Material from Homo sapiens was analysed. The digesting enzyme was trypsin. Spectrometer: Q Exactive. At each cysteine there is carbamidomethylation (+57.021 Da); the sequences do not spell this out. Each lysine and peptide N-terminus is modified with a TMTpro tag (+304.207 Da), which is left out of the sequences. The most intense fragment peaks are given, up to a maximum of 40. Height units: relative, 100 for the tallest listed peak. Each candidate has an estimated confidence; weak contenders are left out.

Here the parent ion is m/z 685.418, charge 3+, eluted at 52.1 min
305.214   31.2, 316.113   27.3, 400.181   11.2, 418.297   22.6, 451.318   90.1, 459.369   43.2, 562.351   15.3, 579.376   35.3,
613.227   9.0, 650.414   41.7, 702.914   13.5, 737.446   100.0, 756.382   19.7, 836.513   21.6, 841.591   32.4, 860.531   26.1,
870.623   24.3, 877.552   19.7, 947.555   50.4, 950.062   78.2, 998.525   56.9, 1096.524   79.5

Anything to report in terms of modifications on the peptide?
Modifications to report: none.

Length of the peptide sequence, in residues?
A total of 13 residues.

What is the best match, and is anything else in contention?
IGRFVVQNVSAQK
P(correct): 99%
Competing matches: none close

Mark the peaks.
305.214 -> intact tag, 418.297 -> b1, 451.318 -> y1, 562.351 -> y2-NH3, 579.376 -> y2, 650.414 -> y3, 702.914 -> b10^2, 737.446 -> y4, 836.513 -> y5, 860.531 -> b5-NH3, 877.552 -> b5

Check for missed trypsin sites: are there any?
Missed cleavage count: 1; located after R3.

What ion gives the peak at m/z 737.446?
The ion y4 gives the peak at m/z 737.446; it corresponds to the last 4 residues (SAQK), charge 1+.

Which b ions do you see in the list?
b1, b5 and b10.

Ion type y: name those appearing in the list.
y1, y2, y3, y4 and y5.